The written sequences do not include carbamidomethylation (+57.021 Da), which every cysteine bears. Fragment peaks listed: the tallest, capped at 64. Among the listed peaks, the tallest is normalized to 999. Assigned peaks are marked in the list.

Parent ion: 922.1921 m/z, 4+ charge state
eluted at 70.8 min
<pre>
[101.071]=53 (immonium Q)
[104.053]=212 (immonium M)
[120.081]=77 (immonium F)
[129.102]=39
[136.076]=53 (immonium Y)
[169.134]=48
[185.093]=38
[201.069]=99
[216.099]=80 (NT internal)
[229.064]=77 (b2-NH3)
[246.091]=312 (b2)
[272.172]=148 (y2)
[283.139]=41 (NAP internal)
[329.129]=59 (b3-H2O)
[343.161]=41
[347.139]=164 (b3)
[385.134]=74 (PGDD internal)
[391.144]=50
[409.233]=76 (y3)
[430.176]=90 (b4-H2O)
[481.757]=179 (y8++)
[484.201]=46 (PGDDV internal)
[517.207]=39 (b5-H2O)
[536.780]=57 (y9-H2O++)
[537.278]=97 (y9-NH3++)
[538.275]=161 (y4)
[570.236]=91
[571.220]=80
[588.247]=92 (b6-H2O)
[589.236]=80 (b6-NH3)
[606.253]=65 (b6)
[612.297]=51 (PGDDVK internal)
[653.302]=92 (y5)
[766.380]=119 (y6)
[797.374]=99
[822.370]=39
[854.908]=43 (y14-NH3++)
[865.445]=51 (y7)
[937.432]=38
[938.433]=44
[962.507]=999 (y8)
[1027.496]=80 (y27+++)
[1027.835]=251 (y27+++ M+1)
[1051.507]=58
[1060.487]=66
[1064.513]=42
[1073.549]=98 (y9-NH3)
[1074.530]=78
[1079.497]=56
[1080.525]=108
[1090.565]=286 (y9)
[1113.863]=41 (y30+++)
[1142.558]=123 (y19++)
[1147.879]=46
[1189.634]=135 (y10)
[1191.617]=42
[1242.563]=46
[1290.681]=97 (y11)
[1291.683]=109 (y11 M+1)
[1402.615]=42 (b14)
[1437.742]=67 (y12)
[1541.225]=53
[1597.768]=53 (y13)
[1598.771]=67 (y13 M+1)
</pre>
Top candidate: MNTTSAPGDDVKNAPGQYIQCFTVQPVLDEHPR (99%)
Elemental formula: C158H245N45O53S2; Monoisotopic mass: 3684.7301 Da; Intensity explained: 80%; Measured neutral mass: 3684.739 Da; Order taken from the database: M1-N2, T4-A6, P7-A14, P15-Q20, P32-R33

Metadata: This sample is of Homo sapiens origin. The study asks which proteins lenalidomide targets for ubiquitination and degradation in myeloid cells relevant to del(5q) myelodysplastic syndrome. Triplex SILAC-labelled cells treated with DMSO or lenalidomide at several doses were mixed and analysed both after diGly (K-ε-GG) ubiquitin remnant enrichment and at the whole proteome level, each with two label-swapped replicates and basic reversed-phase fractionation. Recorded for this sample: extract: whole proteome; method: triplex SILAC (light/medium/heavy), basic reversed-phase fractionation, Q Exactive; silac mix: light DMSO, medium lenalidomide 1 uM, heavy lenalidomide 10 uM; fraction: 11. Protease: trypsin. Note that fragmentation was by HCD.